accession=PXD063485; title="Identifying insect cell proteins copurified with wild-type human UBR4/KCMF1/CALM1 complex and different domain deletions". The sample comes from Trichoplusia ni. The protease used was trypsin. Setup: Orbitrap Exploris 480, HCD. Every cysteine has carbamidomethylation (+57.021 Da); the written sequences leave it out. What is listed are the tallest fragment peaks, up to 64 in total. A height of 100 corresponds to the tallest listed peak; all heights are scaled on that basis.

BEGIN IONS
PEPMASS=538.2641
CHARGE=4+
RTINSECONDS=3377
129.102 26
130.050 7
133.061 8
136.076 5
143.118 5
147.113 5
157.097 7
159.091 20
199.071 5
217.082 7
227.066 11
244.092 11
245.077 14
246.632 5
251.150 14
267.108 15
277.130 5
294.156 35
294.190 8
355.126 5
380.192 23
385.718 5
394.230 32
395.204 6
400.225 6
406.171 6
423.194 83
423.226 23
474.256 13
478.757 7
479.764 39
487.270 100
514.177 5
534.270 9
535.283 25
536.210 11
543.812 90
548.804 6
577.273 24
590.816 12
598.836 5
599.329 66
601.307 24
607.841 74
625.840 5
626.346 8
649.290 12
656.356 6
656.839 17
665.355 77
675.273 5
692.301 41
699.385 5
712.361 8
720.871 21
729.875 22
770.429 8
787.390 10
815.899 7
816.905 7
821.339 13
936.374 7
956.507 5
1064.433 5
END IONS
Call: (+43.01)-LHEPGDEDQLWAERRQK (leaning, 65%)
Neutral mass: 2149.027 Da
Interpreted peaks:
- 487.270: y(7)++
- 543.812: y(8)++
- 423.194: b(3)
- 665.355: y(10)++
- 607.841: y(9)++
- 599.329: y(9)-NH3++
- 692.301: b(6)
- 294.156: b(2)
- 394.230: y(6)++
- 129.102: a(1)
- 577.273: b(5)
- 729.875: y(11)++
- 720.871: y(11)-H2O++
- 159.091: Imm-W
- 656.839: y(10)-NH3++
- 267.108: int HE
- 245.077: int DE
- 821.339: b(7)
- 227.066: int DE-H2O
- 244.092: int DQ
- 787.390: y(12)++
- 770.429: y(6)-NH3
- 294.190: y(4)++
- 157.097: b(1)
- 478.757: y(7)-NH3++
- 815.899: y(13)++
- 936.374: b(8)
- 217.082: int DE-CO
- 395.204: a(3)
- 956.507: y(7)-NH3
- 385.718: y(6)-NH3++
- 598.836: y(9)-H2O++
- 1064.433: b(9)
- 699.385: y(5)-NH3
- 514.177: int PGDED
- 147.113: y(1)